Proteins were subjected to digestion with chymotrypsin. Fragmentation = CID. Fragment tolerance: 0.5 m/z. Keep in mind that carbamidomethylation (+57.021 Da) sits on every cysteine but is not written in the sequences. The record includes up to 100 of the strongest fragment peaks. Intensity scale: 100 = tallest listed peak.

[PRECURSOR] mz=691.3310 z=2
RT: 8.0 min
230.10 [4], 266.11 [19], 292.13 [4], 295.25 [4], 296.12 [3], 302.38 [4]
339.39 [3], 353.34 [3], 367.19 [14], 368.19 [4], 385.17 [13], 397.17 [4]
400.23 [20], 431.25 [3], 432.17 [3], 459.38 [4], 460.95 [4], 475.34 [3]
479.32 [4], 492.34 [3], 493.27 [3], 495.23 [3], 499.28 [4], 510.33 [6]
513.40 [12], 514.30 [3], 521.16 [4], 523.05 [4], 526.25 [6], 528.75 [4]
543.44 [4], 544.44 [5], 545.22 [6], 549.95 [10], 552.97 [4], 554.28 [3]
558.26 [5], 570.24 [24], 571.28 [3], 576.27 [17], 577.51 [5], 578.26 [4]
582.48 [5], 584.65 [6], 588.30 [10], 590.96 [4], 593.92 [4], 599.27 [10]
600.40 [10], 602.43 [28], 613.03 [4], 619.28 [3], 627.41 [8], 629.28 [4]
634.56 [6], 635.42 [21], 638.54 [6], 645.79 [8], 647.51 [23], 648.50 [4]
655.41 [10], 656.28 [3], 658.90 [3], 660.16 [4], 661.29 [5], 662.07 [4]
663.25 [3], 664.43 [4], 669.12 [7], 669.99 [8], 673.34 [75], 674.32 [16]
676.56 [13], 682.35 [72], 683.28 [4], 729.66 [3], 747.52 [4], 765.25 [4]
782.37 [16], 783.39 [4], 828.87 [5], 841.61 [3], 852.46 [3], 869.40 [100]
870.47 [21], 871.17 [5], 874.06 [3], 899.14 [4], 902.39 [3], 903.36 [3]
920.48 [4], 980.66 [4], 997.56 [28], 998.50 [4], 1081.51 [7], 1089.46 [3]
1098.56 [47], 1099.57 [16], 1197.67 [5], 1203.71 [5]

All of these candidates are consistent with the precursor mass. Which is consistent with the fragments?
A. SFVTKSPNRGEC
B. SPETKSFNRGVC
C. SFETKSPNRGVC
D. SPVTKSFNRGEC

The answer is D. Match counts for b and y ions: 7 for A, 7 for B, 5 for C and 18 for D.

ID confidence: 0.99
What each peak is: 266.11 (b3-H2O), 367.19 (b4-H2O), 368.19 (b4-H2O isotope), 385.17 (b4), 513.40 (b5), 514.30 (b5 isotope), 549.95 (y9++), 582.48 (b6-H2O), 599.27 (y10++), 600.40 (b6), 602.43 (b11++), 635.42 (y5), 682.35 (precursor-H2O++), 747.52 (b7), 782.37 (y6), 783.39 (y6 isotope), 869.40 (y7), 870.47 (y7 isotope), 997.56 (y8), 998.50 (y8 isotope), 1081.51 (y9-NH3), 1098.56 (y9), 1099.57 (y9 isotope), 1197.67 (y10), 1203.71 (b11)